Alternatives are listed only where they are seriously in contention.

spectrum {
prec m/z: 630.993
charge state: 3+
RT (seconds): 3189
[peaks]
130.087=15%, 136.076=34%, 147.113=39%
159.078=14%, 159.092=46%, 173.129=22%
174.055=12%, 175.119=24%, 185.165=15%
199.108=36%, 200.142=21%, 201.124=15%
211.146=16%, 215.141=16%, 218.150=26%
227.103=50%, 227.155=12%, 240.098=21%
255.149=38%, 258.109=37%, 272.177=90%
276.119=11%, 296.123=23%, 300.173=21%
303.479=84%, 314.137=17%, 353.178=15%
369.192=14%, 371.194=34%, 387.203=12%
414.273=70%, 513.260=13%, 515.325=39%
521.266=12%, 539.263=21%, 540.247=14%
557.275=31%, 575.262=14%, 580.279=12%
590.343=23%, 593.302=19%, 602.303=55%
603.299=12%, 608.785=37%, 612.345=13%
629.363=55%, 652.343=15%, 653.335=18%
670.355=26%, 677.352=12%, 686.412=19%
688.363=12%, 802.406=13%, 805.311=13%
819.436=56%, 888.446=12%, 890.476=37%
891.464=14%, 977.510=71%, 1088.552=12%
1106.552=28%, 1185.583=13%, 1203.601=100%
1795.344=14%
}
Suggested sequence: WISTSIPESAW[Trp->Kynurenin]NTPVAK (fairly high, 90%)
Modified residues: oxidation to kynurenine on W11
Elemental formula: C86H131N21O27
Calculated monoisotopic mass: 1889.9523 Da
Bond coverage: 12 of 16
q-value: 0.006
Measured neutral mass: 1889.957 Da
Order not fixed by the main ion series: W1-I2, T4-I6, P14-V15
Peak identities:
130.087 → y1-NH3
147.113 → y1
159.078 → int SA
159.092 → imm(W)
199.108 → int TP
201.124 → y2-NH3
211.146 → int IP
218.150 → y2
227.103 → int PE
258.109 → int STS-H2O
272.177 → a2
276.119 → int STS
296.123 → int PES-H2O
300.173 → b2
314.137 → int PES
369.192 → b3-H2O
387.203 → b3
414.273 → y4
515.325 → y5
557.275 → b5-H2O
593.302 → y11-H2O^2
602.303 → y11^2
612.345 → y6-NH3
629.363 → y6
670.355 → b6-H2O
688.363 → b6
802.406 → y7-NH3
819.436 → y7
890.476 → y8
977.510 → y9
1088.552 → y10-H2O
1106.552 → y10
1185.583 → y11-H2O
1203.601 → y11

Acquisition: Source organism: Drosophila melanogaster. Conditions of this sample: material: cultured cells; medium: Schneider's Drosophila medium; time: 48 h. The protease used was trypsin. Instrument: Q Exactive HF, HCD.